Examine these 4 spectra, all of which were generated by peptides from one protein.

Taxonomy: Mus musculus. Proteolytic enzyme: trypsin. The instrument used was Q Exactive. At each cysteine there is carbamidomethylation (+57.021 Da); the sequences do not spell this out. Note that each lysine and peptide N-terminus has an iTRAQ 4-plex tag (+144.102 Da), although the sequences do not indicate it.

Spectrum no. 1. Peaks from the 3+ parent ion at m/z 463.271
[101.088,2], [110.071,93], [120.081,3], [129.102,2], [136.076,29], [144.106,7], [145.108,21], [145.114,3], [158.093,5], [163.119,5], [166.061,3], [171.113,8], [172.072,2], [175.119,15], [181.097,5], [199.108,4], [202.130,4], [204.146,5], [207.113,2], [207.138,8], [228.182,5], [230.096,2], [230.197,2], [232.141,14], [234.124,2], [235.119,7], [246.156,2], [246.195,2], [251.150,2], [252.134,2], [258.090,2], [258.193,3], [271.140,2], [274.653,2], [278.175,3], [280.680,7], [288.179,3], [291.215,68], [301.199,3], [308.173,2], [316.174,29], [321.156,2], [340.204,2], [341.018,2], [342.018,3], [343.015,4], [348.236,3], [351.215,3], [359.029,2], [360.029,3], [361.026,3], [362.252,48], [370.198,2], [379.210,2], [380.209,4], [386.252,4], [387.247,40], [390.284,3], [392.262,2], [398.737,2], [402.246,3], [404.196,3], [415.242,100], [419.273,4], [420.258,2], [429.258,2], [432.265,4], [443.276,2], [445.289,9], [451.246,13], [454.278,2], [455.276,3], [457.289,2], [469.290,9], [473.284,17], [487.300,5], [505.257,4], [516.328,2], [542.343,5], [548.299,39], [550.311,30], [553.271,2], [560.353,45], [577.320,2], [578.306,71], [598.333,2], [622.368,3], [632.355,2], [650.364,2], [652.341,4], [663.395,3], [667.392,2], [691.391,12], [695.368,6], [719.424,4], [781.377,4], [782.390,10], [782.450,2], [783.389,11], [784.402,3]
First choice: GNVYIHPTAK
Match confidence: almost certain
Ion assignments: {"y1": 291.215, "y2": 362.252, "y4": 560.353, "y4 2+": 280.680, "b1": 202.130, "b2": 316.174, "b3": 415.242, "b4": 578.306, "b5": 691.391, "y3-H2O": 445.289, "y4-H2O": 542.343, "y5-H2O 2+": 340.204, "a2": 288.179, "a3": 387.247, "a4": 550.311, "a5": 663.395, "int(PT-CO)": 171.113, "int(PT-H2O)": 181.097, "int(PT)": 199.108, "int(HP)": 235.119, "int(IH)": 251.150, "imm H": 110.071, "imm Y": 136.076, "intact tag": 145.108}

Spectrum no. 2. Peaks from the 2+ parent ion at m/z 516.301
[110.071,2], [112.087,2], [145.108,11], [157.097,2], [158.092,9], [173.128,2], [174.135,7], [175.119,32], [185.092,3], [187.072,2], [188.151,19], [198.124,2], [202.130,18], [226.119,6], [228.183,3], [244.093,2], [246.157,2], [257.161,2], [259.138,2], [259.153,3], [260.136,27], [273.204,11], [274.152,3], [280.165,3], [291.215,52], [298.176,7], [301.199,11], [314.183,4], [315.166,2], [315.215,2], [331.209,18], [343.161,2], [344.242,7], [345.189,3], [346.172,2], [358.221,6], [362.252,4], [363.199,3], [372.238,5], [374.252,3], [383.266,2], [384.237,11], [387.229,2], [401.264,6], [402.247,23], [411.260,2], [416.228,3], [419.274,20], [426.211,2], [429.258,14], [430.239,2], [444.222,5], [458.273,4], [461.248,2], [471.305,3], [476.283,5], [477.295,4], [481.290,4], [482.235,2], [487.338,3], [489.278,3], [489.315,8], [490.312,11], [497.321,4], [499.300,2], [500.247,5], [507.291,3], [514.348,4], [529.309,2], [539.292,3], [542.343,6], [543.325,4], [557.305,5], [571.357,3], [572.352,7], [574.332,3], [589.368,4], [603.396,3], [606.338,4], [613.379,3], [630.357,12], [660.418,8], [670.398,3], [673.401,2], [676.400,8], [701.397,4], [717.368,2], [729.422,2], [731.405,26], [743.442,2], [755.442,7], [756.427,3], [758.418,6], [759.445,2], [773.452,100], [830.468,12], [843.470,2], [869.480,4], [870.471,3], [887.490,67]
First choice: GVTIGEGVR
Match confidence: almost certain
Ion assignments: {"y1": 175.119, "y3": 331.209, "y5 2+": 259.138, "y6": 630.357, "y7": 731.405, "y8": 830.468, "b1": 202.130, "b2": 301.199, "b3": 402.247, "b5": 572.352, "b6": 701.397, "b7": 758.418, "y1-NH3": 158.092, "y2-NH3": 257.161, "y3-NH3": 314.183, "y5-NH3": 500.247, "b3-H2O": 384.237, "b4-H2O": 497.321, "a1": 174.135, "a2": 273.204, "a3": 374.252, "a6": 673.401, "int(GEG)": 244.093, "int(GEGV)": 343.161, "imm R-NH3": 112.087, "intact tag": 145.108}

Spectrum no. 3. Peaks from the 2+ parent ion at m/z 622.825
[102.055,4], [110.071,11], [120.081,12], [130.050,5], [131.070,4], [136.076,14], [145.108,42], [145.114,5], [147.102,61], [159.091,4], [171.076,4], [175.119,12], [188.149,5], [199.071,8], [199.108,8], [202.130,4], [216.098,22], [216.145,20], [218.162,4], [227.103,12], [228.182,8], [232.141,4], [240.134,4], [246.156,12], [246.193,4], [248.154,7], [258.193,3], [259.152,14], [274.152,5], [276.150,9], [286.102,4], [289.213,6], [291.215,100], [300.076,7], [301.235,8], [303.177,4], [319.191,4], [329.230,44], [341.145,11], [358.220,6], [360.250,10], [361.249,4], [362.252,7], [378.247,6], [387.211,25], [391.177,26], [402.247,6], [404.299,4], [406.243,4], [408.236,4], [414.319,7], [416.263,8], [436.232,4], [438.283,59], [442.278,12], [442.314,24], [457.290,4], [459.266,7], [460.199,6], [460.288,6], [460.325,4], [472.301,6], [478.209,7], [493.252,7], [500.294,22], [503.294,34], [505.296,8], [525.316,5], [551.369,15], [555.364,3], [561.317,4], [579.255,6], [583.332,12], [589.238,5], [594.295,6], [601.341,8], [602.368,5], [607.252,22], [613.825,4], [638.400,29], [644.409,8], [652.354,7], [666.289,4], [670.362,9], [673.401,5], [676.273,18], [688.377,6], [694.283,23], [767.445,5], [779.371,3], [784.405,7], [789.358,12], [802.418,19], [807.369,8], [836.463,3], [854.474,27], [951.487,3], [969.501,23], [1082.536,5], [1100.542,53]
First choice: MDSESLFK
Match confidence: almost certain
Ion assignments: {"y1": 291.215, "y2": 438.283, "y3": 551.369, "y4": 638.400, "y5": 767.445, "y6": 854.474, "y7": 969.501, "b1": 276.150, "b2": 391.177, "b3": 478.209, "b4": 607.252, "b5": 694.283, "b6": 807.369, "y6-H2O": 836.463, "y7-H2O": 951.487, "b3-H2O": 460.199, "b4-H2O": 589.238, "b5-H2O": 676.273, "b6-H2O": 789.358, "a1": 248.154, "a4": 579.255, "a5": 666.289, "a6": 779.371, "precursor-H2O 2+": 613.825, "imm E": 102.055, "imm F": 120.081, "intact tag": 145.108}

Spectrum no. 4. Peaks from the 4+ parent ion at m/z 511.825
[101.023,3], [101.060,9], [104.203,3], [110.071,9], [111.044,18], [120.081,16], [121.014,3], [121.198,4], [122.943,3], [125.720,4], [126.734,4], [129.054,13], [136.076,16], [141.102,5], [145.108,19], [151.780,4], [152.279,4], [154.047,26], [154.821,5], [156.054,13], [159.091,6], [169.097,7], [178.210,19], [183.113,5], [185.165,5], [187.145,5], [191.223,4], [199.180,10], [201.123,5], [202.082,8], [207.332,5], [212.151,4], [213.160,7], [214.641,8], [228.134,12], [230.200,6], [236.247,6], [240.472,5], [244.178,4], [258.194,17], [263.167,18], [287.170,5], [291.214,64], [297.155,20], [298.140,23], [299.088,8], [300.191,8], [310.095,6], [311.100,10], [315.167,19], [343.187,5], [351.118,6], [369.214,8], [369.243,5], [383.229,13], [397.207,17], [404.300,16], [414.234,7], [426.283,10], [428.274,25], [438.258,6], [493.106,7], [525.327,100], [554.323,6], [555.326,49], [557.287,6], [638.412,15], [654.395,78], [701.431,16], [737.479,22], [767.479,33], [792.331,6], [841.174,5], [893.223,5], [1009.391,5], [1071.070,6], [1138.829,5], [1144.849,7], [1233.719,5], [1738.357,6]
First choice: IPAEVLILNSIVLPHK
Match confidence: almost certain
Ion assignments: {"y1": 291.214, "y2": 428.274, "y2 2+": 214.641, "y3": 525.327, "y3 2+": 263.167, "y4": 638.412, "y5": 737.479, "y5 2+": 369.243, "b1": 258.194, "b3": 426.283, "b4": 555.326, "b5": 654.395, "b6": 767.479, "a1": 230.200, "int(PA-CO)": 141.102, "int(PA)": 169.097, "int(SI-H2O)": 183.113, "int(VL-CO)": 185.165, "int(SI)": 201.123, "int(NS)": 202.082, "int(VL)": 213.160, "int(LN)": 228.134, "int(LNS-H2O)": 297.155, "int(PAE)": 298.140, "int(SIV)": 300.191, "int(LNS)": 315.167, "int(PAEV)": 397.207, "int(NSIV)": 414.234, "imm H": 110.071, "intact tag": 145.108}

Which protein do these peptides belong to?
Mannose-1-phosphate guanylyltransferase regulatory subunit alpha (Gmppa, Q922H4).

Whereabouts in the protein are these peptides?
GNVYIHPTAK (285-294), GVTIGEGVR (310-318), MDSESLFK (369-376), IPAEVLILNSIVLPHK (393-408).

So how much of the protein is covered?
Residues covered: 43; residues in the protein: 420; coverage: 10%.